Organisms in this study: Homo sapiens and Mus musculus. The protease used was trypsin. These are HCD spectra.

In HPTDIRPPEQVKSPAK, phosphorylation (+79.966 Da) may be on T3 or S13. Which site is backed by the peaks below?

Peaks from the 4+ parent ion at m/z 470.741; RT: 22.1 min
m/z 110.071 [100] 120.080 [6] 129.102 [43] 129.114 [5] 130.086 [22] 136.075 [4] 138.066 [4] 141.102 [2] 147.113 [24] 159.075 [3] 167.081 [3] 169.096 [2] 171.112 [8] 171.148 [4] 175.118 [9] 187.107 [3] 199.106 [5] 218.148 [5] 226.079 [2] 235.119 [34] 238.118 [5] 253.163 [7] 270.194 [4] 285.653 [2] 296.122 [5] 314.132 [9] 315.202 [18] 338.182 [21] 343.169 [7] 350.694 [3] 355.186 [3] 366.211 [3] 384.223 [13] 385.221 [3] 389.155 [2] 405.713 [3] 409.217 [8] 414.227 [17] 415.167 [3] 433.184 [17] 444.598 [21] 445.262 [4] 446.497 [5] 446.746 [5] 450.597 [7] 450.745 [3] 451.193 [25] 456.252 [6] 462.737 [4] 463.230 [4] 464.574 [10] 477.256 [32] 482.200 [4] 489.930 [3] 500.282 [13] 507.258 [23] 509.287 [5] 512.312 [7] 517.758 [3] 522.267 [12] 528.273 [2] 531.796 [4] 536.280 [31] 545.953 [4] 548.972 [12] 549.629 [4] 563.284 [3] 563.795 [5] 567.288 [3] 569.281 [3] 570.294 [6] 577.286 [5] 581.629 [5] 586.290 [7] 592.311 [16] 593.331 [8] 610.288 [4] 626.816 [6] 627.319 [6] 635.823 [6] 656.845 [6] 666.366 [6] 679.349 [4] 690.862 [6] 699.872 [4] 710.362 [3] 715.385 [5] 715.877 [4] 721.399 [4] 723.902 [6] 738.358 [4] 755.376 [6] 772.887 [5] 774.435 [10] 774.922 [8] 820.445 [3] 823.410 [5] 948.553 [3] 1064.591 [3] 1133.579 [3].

Evidence: b4 at 451.193, y12+++ at 477.256 and b9++ at 522.267. Fits S13. Does not fit T3. It is on S13, making the peptide HPTDIRPPEQVKS(ph)PAK.

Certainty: confident, 99%
Fragment matches: imm. H 110.071; y1-H2O 129.102; b2 235.119; y12+++ 477.256; b4 451.193; y1 147.113; y1-NH3 130.086; y3 315.202; b4-H2O 433.184; y4-H3PO4 384.223; b9++ 522.267; y14-H3PO4++ 774.435; internal-PTD 314.132; b7++ 409.217; internal-PT-CO 171.112; y5-H3PO4 512.312; b10++ 586.290; y13-H3PO4++ 723.902; b11-NH3++ 627.319; b12-H2O++ 690.862; b11++ 635.823; b11-H2O++ 626.816; internal-PT 199.106; y13++ 772.887; y15+++ 581.629; y2 218.148; y14++ 823.410; b10-H2O++ 577.286; internal-PTD-H2O 296.122; imm. R 129.114; y12++ 715.385; b12++ 699.872; y5 610.288; y10-H3PO4++ 531.796; internal-IR 270.194; y4 482.200; internal-DIR 385.221; y6++ 355.186; internal-PA 169.096; internal-PA-CO 141.102